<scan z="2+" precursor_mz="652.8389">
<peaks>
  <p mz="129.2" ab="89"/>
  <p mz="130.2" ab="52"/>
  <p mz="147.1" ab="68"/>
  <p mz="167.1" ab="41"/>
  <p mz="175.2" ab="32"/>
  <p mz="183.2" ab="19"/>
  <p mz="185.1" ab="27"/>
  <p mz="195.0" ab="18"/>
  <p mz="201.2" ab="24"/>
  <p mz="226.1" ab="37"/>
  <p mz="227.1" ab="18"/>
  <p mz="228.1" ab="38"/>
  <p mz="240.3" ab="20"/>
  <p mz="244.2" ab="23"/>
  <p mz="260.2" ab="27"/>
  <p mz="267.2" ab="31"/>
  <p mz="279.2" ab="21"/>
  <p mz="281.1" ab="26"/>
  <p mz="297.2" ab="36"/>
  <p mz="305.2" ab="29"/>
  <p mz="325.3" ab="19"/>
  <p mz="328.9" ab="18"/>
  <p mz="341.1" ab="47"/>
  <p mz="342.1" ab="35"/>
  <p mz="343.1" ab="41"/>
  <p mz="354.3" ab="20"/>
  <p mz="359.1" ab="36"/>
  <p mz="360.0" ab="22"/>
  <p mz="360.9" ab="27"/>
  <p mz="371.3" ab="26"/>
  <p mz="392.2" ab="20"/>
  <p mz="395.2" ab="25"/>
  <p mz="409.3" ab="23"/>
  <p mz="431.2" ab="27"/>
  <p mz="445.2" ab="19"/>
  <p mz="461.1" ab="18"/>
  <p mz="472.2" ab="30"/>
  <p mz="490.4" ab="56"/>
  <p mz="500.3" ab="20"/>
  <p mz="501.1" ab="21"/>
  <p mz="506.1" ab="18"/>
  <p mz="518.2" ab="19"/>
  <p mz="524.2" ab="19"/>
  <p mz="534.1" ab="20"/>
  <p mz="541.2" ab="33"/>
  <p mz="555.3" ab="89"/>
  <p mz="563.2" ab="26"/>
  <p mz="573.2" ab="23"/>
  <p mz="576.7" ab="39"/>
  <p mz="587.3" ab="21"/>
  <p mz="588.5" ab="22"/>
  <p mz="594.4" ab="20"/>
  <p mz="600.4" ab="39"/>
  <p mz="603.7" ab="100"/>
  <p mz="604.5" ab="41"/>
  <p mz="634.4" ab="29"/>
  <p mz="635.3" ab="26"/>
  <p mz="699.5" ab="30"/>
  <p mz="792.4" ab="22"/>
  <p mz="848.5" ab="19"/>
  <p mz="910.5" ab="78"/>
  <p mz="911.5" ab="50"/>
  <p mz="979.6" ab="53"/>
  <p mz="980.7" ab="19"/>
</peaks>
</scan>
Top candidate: KVS(+79.97)PNVTQPVR (prob. 99%)
Modifications: phosphorylation on S3 | Error: -1.3 ppm | Bond coverage: 6 of 10 | Source protein: Polynucleotide 5'-hydroxyl-kinase NOL9 (Nol9, Q3TZX8) | Organism: Mus musculus | Precursor neutral mass: 1303.663 Da | Residues the ladder does not order: K1-V2, P4-N5, T7-Q8, P9-V10
Interpreted peaks:
| m/z | ion |
|---|---|
| 175.2 | y1 |
| 228.1 | b2 |
| 297.2 | b3-H3PO4 |
| 371.3 | y3 |
| 395.2 | b3 |
| 490.4 | y9-H3PO4(2+) |
| 600.4 | y5 |
| 603.7 | precursor-H3PO4(2+) |
| 699.5 | y6 |
| 910.5 | y8 |
| 911.5 | y8 iso1 |
| 979.6 | y9-H3PO4 |
| 980.7 | y9-H3PO4 iso1 |

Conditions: The biological material was derived from Mus musculus. Spectra from Orbitrap Fusion Lumos. Fragment masses are of low resolution, good to about 0.5 m/z.